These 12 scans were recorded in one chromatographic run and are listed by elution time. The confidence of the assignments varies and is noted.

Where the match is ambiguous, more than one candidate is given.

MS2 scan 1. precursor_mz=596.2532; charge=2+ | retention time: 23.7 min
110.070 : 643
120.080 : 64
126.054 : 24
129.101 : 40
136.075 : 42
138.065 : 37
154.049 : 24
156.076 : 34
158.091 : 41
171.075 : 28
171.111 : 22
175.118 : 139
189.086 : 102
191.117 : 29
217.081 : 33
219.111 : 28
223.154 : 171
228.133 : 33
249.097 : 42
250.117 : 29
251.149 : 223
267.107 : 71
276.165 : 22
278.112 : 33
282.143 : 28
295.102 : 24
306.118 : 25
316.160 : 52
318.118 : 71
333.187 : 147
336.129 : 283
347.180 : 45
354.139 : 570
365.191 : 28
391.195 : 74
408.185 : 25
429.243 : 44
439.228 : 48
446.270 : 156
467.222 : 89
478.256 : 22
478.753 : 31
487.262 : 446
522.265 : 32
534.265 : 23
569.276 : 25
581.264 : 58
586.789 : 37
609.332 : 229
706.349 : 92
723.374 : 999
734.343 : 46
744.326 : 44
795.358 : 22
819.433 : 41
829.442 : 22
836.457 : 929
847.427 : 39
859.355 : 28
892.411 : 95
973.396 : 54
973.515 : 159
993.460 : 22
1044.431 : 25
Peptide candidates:
#1 FANSYW(+31.99)ESR	0.35
#2 other	0.65
Precursor neutral mass: 1190.492 Da
Assignments:
  120.080 imm. F
  136.075 imm. Y
  158.091 y1-NH3
  175.118 y1
  191.117 a2
  219.111 b2
  391.195 y3
  859.355 y6
  973.396 y7
  1044.431 y8

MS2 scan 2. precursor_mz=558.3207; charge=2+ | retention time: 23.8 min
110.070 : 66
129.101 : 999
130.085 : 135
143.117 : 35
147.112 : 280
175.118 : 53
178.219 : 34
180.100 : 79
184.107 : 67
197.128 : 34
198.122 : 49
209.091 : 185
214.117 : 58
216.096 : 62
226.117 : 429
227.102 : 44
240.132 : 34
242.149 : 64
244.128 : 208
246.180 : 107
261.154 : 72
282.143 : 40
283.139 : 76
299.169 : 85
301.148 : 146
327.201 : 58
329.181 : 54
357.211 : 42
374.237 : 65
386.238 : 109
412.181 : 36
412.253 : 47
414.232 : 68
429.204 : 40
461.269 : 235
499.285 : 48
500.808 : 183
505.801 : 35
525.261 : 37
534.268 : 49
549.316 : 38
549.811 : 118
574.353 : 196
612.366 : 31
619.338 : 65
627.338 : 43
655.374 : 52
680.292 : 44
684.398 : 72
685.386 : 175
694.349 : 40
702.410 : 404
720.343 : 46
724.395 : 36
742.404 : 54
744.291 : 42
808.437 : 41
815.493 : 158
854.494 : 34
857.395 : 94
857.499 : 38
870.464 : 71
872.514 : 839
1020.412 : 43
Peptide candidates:
#1 DKGIQLSQVK	0.99
Calculated monoisotopic mass: 1114.6346 Da
Mass error: -7.0 ppm
Share of listed intensity explained: 78%
Bonds covered: 9 of 9
Organism: Flavobacterium johnsoniae
Precursor neutral mass: 1114.627 Da
Assignments:
  129.101 y1-H2O
  130.085 y1-NH3
  147.112 y1
  216.096 int SQ
  226.117 b2-H2O
  227.102 b2-NH3
  242.149 int IQ
  244.128 b2
  246.180 y2
  283.139 b3-H2O
  299.169 int GIQ
  301.148 b3
  329.181 int QLS
  357.211 y3-NH3
  374.237 y3
  386.238 a4
  412.253 int GIQL
  414.232 b4
  461.269 y4
  500.808 y9(2+)
  525.261 b5-NH3
  549.316 precursor-H2O(2+)
  549.811 precursor-NH3(2+)
  574.353 y5
  655.374 b6
  684.398 y6-H2O
  685.386 y6-NH3
  702.410 y6
  724.395 b7-H2O
  742.404 b7
  815.493 y7
  870.464 b8
  872.514 y8

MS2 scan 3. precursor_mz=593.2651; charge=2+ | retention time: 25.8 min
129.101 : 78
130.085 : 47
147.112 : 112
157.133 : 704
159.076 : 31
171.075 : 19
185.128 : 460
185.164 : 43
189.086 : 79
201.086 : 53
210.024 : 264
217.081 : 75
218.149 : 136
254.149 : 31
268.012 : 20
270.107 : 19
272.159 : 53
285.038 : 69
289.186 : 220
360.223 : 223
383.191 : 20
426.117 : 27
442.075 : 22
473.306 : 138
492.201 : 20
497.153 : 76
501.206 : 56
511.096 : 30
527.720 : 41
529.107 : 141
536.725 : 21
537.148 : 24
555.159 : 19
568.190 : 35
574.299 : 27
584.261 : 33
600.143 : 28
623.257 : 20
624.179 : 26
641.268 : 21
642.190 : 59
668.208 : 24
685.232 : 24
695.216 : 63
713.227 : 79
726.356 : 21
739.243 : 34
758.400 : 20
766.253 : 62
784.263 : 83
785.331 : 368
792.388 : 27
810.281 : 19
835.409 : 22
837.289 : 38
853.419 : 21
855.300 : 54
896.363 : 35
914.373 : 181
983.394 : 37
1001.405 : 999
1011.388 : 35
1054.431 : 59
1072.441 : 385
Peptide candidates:
#1 IASEC(+57.02)YPM(+15.99)AK	0.75
#2 other	0.25
Precursor neutral mass: 1184.516 Da
Assignments:
  129.101 y1-H2O
  130.085 y1-NH3
  147.112 y1
  157.133 a2
  159.076 int AS
  185.128 b2
  189.086 int SE-CO
  217.081 int SE
  218.149 y2
  254.149 b3-H2O
  272.159 b3
  383.191 b4-H2O
  492.201 y8-H2O(2+)
  501.206 y8(2+)
  527.720 y9-H2O(2+)
  536.725 y9(2+)
  568.190 int C(+57.02)YPM(+15.99)
  584.261 precursor-H2O(2+)
  785.331 y6
  896.363 y7-H2O
  914.373 y7
  983.394 y8-H2O
  1001.405 y8
  1054.431 y9-H2O
  1072.441 y9

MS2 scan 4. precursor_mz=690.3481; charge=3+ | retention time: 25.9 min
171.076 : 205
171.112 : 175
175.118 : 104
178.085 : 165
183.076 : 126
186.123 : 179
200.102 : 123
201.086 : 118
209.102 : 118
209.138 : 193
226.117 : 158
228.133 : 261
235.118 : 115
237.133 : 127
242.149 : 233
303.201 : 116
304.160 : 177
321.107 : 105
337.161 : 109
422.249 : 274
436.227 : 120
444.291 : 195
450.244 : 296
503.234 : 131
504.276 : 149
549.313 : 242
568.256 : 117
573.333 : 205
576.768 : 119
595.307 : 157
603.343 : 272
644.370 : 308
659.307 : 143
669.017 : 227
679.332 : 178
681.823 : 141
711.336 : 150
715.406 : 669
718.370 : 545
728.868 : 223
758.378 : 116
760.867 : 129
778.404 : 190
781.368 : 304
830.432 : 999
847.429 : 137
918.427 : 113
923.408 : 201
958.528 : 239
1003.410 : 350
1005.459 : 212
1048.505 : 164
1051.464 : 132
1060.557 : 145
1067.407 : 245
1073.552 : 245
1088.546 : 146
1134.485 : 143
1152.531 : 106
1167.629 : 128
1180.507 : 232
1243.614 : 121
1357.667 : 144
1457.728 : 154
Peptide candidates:
#1 LGAAHVVNSM(+15.99)DKDAAEQIR(+28.03)	0.50
#2 other	0.50
Precursor neutral mass: 2068.022 Da
Assignments:
  171.112 b2
  186.123 y1-NH3
  200.102 int GAA
  242.149 b3
  337.161 int GAAH
  422.249 a5
  444.291 y3
  450.244 b5
  549.313 b6
  573.333 y4
  644.370 y5
  669.017 precursor-CH4SO(3+)
  679.332 y12-CH4SO(2+)
  711.336 y12(2+)
  715.406 y6
  728.868 y13-CH4SO(2+)
  760.867 y13(2+)
  830.432 y7
  958.528 y8
  1073.552 y9
  1243.614 y11-CH4SO
  1357.667 y12-CH4SO

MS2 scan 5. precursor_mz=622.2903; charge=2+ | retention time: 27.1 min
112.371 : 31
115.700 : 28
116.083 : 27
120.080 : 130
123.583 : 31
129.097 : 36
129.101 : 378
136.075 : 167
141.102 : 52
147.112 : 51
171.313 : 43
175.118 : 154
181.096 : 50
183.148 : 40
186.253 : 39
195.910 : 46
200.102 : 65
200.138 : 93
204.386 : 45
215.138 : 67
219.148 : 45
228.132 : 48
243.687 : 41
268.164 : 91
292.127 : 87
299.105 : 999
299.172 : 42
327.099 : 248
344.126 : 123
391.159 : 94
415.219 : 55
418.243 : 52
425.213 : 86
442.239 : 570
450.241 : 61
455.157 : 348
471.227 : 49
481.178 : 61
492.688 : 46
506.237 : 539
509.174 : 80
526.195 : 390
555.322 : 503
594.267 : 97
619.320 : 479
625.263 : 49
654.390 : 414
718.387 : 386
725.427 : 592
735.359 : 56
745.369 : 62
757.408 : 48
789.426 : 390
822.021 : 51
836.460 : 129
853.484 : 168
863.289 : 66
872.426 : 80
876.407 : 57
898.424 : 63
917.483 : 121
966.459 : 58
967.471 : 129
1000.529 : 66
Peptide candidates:
#1 M(+31.99)YQAVLPSM(+15.99)R	0.85
#2 other	0.15
Calculated monoisotopic mass: 1242.5737 Da
Mass error: -6.1 ppm
Share of listed intensity explained: 69%
Bonds covered: 6 of 9
Organism: Flavobacterium johnsoniae
Precursor neutral mass: 1242.566 Da
Assignments:
  136.075 imm. Y
  175.118 y1
  200.102 int QA
  292.127 int YQ
  299.105 a2
  299.172 int QAV
  327.099 b2
  442.239 y4-CH4SO
  450.241 y8-H2O(2+)
  455.157 b3
  506.237 y4
  526.195 b4
  555.322 y5-CH4SO
  619.320 y5
  625.263 b5
  654.390 y6-CH4SO
  718.387 y6
  725.427 y7-CH4SO
  789.426 y7
  853.484 y8-CH4SO
  917.483 y8

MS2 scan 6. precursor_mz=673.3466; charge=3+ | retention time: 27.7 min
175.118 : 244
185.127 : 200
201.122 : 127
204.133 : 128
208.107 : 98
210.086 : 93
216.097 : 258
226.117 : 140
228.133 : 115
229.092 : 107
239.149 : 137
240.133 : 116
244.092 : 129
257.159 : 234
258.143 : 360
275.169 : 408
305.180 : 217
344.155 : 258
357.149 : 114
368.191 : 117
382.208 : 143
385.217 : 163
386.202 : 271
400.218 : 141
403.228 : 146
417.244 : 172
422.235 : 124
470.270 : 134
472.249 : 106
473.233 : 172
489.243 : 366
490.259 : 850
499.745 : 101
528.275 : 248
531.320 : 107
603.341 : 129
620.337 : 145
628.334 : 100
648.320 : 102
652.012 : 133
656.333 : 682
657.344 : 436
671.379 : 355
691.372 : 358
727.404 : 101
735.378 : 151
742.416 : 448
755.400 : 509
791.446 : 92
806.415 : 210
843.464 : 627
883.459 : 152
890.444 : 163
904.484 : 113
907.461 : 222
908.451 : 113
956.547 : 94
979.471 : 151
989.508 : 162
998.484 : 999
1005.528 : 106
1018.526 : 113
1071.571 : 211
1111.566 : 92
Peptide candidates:
#1 VRVN(+0.98)GEVQDLTAGM(+15.99)KLDR	0.90
Calculated monoisotopic mass: 2017.0262 Da
Mass error: -4.1 ppm
Share of listed intensity explained: 48%
Bonds covered: 11 of 17
Organism: Flavobacterium johnsoniae
Precursor neutral mass: 2017.018 Da
Assignments:
  175.118 y1
  239.149 b2-NH3
  257.159 y4-H2O(2+)
  368.191 y6(2+)
  385.217 y3-H2O
  386.202 y3-NH3
  403.228 y3
  470.270 b4
  499.745 b9(2+)
  531.320 y4
  628.334 a6
  652.012 precursor-CH4SO(3+)
  656.333 b6
  671.379 y6-CH4SO
  727.404 a7
  735.378 y6
  742.416 y7-CH4SO
  755.400 b7
  806.415 y7
  843.464 y8-CH4SO
  883.459 b8
  907.461 y8
  956.547 y9-CH4SO
  998.484 b9
  1071.571 y10-CH4SO
  1111.566 b10

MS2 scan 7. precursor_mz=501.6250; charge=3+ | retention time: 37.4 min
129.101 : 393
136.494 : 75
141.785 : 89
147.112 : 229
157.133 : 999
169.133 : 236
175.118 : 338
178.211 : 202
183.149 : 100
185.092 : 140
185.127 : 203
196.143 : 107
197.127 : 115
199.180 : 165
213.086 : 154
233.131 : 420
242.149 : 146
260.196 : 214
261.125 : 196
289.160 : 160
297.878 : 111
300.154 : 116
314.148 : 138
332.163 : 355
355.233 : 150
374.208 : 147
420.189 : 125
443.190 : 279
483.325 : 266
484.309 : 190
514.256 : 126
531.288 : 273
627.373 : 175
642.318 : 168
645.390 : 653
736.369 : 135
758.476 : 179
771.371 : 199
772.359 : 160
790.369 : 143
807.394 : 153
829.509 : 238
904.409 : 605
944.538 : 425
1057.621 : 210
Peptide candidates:
#1 AIM(+15.99)IIDALGALKEK isolated at M+1	0.99
Calculated monoisotopic mass: 1500.8586 Da
Share of listed intensity explained: 43%
Bonds covered: 8 of 13
Organism: Flavobacterium johnsoniae
Precursor neutral mass: 1501.853 Da (M+1 peak)
Assignments:
  129.101 y1-H2O
  147.112 y1
  157.133 a2
  185.127 b2
  242.149 int ALG
  300.154 int IDA
  332.163 b3
  355.233 int LGAL
  374.208 int IM(+15.99)I
  645.390 y6
  758.476 y7
  829.509 y8
  944.538 y9
  1057.621 y10

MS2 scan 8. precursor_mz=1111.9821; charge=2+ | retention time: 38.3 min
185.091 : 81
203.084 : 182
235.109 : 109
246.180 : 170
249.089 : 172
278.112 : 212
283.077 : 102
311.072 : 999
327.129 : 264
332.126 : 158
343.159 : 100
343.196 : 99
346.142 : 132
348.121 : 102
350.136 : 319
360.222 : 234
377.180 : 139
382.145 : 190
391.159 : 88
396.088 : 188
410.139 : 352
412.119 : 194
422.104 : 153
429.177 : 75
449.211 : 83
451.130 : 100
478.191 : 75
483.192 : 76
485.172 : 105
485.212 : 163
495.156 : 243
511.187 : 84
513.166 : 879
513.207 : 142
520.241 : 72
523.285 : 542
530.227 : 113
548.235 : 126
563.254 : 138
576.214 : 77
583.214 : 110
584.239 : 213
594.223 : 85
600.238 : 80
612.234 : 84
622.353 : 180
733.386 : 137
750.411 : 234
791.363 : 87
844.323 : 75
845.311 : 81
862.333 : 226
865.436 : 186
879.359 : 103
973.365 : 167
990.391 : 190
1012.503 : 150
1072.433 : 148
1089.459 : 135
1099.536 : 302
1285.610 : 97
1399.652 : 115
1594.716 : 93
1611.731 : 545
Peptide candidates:
#1 TTM(+15.99)M(+31.99)VPDNWSFDQVYNVK	0.90
Calculated monoisotopic mass: 2221.9660 Da
Mass error: -7.4 ppm
Share of listed intensity explained: 72%
Bonds covered: 13 of 17
Organism: Flavobacterium johnsoniae
Precursor neutral mass: 2221.950 Da
Assignments:
  185.091 b2-H2O
  246.180 y2
  249.089 int TM(+15.99)
  278.112 int YN
  283.077 int M(+15.99)M(+31.99)-CO
  311.072 int M(+15.99)M(+31.99)
  327.129 int PDN
  332.126 b3-H2O
  343.159 int DQV
  343.196 y3-NH3
  350.136 b3
  360.222 y3
  377.180 int VYN
  391.159 int FDQ
  410.139 int M(+15.99)M(+31.99)V
  412.119 int TM(+15.99)M(+31.99)
  478.191 int SFDQ
  485.172 a4
  495.156 b4-H2O
  511.187 int TM(+15.99)M(+31.99)V
  513.166 b4
  513.207 int PDNW
  523.285 y4
  548.235 b5-CH4SO
  584.239 a5
  594.223 b5-H2O
  600.238 int PDNWS
  612.234 b5
  622.353 y5
  733.386 y6-NH3
  750.411 y6
  865.436 y7
  1012.503 y8
  1099.536 y9
  1285.610 y10
  1399.652 y11
  1594.716 y13-NH3
  1611.731 y13

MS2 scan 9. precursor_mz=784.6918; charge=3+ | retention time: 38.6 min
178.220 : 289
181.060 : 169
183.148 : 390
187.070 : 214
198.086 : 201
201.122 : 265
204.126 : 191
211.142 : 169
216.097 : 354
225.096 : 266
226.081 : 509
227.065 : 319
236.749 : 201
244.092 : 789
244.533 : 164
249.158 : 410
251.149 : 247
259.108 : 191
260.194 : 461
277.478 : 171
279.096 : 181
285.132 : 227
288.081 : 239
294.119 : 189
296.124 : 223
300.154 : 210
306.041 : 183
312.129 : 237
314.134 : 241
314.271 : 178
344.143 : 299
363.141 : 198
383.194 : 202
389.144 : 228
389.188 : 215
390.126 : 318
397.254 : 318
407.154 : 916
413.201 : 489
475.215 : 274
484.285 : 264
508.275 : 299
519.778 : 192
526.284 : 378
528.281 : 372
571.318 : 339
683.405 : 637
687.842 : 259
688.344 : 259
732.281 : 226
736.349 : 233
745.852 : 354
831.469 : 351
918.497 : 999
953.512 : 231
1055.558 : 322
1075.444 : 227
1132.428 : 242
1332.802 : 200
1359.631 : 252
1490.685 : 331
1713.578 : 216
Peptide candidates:
#1 QDYIDDIN(+0.98)GDFHSFLSSHIK	0.90
Calculated monoisotopic mass: 2351.0706 Da
Mass error: -7.2 ppm
Share of listed intensity explained: 55%
Bonds covered: 10 of 19
Organism: Flavobacterium johnsoniae
Precursor neutral mass: 2351.054 Da
Assignments:
  201.122 int LS
  216.097 a2
  225.096 int HS
  226.081 b2-H2O
  227.065 b2-NH3
  244.092 b2
  251.149 int HI
  260.194 y2
  279.096 int DY
  285.132 int FH
  288.081 int N(+0.98)GD
  294.119 int SSH-H2O
  312.129 int SSH
  344.143 int IDD
  389.144 b3-H2O
  390.126 b3-NH3
  397.254 y3
  407.154 b3
  484.285 y4
  528.281 y9(2+)
  571.318 y5
  687.842 y12(2+)
  688.344 y12(2+) 13C
  732.281 b6-H2O
  736.349 y13-H2O(2+)
  831.469 y7
  918.497 y8
  1055.558 y9
  1132.428 b10-H2O

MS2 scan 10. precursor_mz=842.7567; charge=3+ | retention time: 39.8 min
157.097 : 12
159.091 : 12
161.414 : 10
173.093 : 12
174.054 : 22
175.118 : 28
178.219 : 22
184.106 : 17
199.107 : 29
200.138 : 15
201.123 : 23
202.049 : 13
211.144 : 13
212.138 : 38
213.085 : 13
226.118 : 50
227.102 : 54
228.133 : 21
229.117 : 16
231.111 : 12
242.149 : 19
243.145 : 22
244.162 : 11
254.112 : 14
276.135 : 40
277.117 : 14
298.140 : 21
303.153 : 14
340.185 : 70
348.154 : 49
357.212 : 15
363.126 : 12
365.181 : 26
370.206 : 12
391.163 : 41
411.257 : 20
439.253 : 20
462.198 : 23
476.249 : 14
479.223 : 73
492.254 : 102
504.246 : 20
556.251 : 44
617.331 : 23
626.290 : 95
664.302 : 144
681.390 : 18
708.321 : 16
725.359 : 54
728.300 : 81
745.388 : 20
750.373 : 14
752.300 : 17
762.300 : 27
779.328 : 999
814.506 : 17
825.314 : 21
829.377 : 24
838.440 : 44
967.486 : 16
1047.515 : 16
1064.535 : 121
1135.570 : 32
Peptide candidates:
#1 M(+15.99)KDLLQQFENKAPEIVFNW(+31.99)K	0.90
Calculated monoisotopic mass: 2525.2624 Da
Mass error: -5.6 ppm
Share of listed intensity explained: 31%
Bonds covered: 13 of 19
Organism: Flavobacterium johnsoniae
Precursor neutral mass: 2525.248 Da
Assignments:
  159.091 imm. W
  212.138 b2-CH4SO
  276.135 b2
  298.140 int APE
  340.185 int PEI
  348.154 y2-NH3
  357.212 int KDL
  365.181 y2
  370.206 int LQQ
  391.163 b3
  439.253 int PEIV
  462.198 y3-NH3
  476.249 a4
  479.223 y3
  504.246 b4
  617.331 b5
  626.290 y4
  681.390 b6-CH4SO
  725.359 y5
  745.388 b6
  838.440 y6
  967.486 y7
  1047.515 y8-NH3
  1064.535 y8
  1135.570 y9

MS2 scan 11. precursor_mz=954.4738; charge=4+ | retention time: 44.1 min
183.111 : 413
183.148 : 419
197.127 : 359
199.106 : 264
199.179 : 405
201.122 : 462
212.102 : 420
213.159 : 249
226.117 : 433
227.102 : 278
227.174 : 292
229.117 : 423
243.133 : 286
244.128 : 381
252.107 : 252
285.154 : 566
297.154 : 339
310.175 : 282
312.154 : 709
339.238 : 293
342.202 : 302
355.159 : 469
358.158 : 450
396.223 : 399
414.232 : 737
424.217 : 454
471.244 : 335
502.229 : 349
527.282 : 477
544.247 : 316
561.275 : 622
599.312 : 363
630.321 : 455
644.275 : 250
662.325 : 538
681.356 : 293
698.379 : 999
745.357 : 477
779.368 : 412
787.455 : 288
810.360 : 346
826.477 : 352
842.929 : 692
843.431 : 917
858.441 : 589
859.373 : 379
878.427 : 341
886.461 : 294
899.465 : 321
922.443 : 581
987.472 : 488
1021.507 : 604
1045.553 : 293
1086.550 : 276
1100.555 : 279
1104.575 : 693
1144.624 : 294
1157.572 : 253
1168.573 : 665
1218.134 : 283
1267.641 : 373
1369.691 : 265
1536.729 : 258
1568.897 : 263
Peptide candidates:
#1 ADKVNAVKPEQFLEDILIDDQTYFVLM(+15.99)THNYK isolated at M+1	0.80
#2 ADKVNAVKPEQFLEDILIDDQ(+0.98)TYFVLM(+15.99)THNYK	0.05
Either deamidation, or the instrument picked a heavier isotope.
Organism: Flavobacterium johnsoniae
Precursor neutral mass: 3813.866 Da (M+1 peak)
Assignments (first sequence):
  199.106 b4-NH3(2+)
  285.154 int VNA
  297.154 b3-H2O
  310.175 y2
  342.202 int DIL
  355.159 int PEQ
  358.158 int LED
  396.223 b4-H2O
  414.232 b4
  424.217 y3
  471.244 int LEDI
  502.229 int PEQF
  544.247 y4-NH3
  561.275 y4
  599.312 b6
  662.325 y5
  681.356 b7-NH3
  698.379 b7
  745.357 y6-CH4SO
  826.477 b8
  842.929 b15(2+)
  843.431 b15(2+) 13C
  858.441 y7-CH4SO
  899.465 b16(2+)
  922.443 y7
  1021.507 y8
  1104.575 y9-CH4SO
  1168.573 y9
  1267.641 y10-CH4SO

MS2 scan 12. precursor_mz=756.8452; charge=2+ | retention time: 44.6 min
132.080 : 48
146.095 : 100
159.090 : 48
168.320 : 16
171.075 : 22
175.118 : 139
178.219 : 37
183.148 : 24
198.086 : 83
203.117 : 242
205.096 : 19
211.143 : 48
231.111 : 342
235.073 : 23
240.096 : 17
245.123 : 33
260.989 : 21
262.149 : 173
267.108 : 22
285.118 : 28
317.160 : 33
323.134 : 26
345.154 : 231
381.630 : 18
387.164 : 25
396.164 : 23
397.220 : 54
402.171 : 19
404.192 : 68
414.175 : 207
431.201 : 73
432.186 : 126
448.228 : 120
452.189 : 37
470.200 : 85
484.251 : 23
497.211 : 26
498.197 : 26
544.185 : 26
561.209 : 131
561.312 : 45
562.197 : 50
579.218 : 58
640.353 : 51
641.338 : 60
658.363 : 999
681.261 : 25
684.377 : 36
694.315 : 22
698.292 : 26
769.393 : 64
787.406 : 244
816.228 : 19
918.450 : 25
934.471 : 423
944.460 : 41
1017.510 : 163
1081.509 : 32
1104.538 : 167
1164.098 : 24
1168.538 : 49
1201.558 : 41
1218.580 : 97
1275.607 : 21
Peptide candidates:
#1 (+26.02)-FGNSM(+15.99)FEPLWSR	0.90
Calculated monoisotopic mass: 1511.6867 Da
Mass error: -7.2 ppm
Share of listed intensity explained: 84%
Bonds covered: 10 of 11
Organism: Flavobacterium johnsoniae
Precursor neutral mass: 1511.676 Da
Assignments:
  146.095 a1
  159.090 imm. W
  175.118 y1
  183.148 int PL-CO
  203.117 a2
  211.143 int PL
  231.111 b2
  235.073 int SM(+15.99)
  245.123 y2-NH3
  262.149 y2
  317.160 a3
  345.154 b3
  397.220 int PLW
  404.192 a4
  414.175 b4-H2O
  431.201 y3-NH3
  432.186 b4
  448.228 y3
  484.251 int PLWS
  561.209 b5-H2O
  561.312 y4
  562.197 b5-NH3
  579.218 b5
  640.353 y5-H2O
  641.338 y5-NH3
  658.363 y5
  769.393 y6-H2O
  787.406 y6
  934.471 y7
  1017.510 y8-CH4SO
  1081.509 y8
  1104.538 y9-CH4SO
  1168.538 y9
  1218.580 y10-CH4SO
  1275.607 y11-CH4SO

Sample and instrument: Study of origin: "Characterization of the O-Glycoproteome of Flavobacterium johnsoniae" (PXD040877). Biological source: Flavobacterium johnsoniae UW101. The study characterises the O-glycoproteome of the gliding Bacteroidota bacterium Flavobacterium johnsoniae, identifying glycosylation sites and the major glycan structure. Cells were fractionated into membrane (cell envelope), soluble and culture fluid fractions. Each fraction was separated by SDS-PAGE into 12 bands and analysed. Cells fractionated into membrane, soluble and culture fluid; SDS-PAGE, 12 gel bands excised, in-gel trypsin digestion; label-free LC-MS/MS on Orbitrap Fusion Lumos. Conditions of this sample: strain: UW101; material: soluble fraction; extract: SDS-PAGE gel bands, trypsin digest. Enzymatic digestion was performed using trypsin. Instrument of acquisition: Orbitrap Fusion Lumos.